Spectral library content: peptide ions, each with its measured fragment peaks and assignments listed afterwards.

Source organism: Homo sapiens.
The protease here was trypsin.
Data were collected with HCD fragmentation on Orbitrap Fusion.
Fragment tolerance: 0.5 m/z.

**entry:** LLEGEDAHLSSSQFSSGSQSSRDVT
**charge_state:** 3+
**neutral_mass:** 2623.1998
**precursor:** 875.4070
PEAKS
{120.2, 0.093}
{129.1, 0.124}
{147.2, 0.111}
{187.2, 0.132}
{199.2, 1.000} a2
{200.2, 0.120}
{214.2, 0.130}
{215.2, 0.097}
{227.2, 0.606} b2
{243.1, 0.093}
{285.1, 0.093}
{356.2, 0.145} b3
{368.3, 0.240}
{369.3, 0.107}
{386.2, 0.118}
{413.2, 0.099} b4
{467.3, 0.122}
{468.4, 0.093}
{510.3, 0.097}
{520.4, 0.111}
{577.3, 0.145} y5
{594.2, 0.125}
{611.3, 0.193}
{664.3, 0.365} y6
{665.4, 0.178} y6 M+1
{675.6, 0.193} b13-H2O++
{677.5, 0.236}
{684.5, 0.241} b13++ or y13-H2O++
{710.3, 0.161} b7-H2O
{734.5, 0.152}
{735.5, 0.148}
{752.3, 0.199}
{753.5, 0.176}
{792.5, 0.282} y7
{854.7, 0.222}
{865.4, 0.220} b8
{867.2, 0.222}
{879.5, 0.312} y8
{936.5, 0.444} y9
{937.5, 0.235} y9 M+1
{948.8, 0.165}
{978.5, 0.181} b9
{984.4, 0.132} y19++
{985.3, 0.150}
{1023.5, 0.517} y10
{1024.6, 0.261}
{1030.5, 0.148}
{1090.6, 0.283}
{1091.6, 0.175}
{1092.6, 0.146}
{1110.5, 0.606} y11
{1111.6, 0.311} y11 M+1
{1134.8, 0.180}
{1135.6, 0.280}
{1191.1, 0.483}
{1199.5, 0.302} y23++
{1200.3, 0.510}
{1203.8, 0.327} b23++
{1257.7, 0.270} y12
{1264.6, 0.459}
{1265.6, 0.518}
{1266.6, 0.202}
{1367.7, 0.187} b13
{1368.7, 0.115} b13 M+1
Reliability: firm, 99%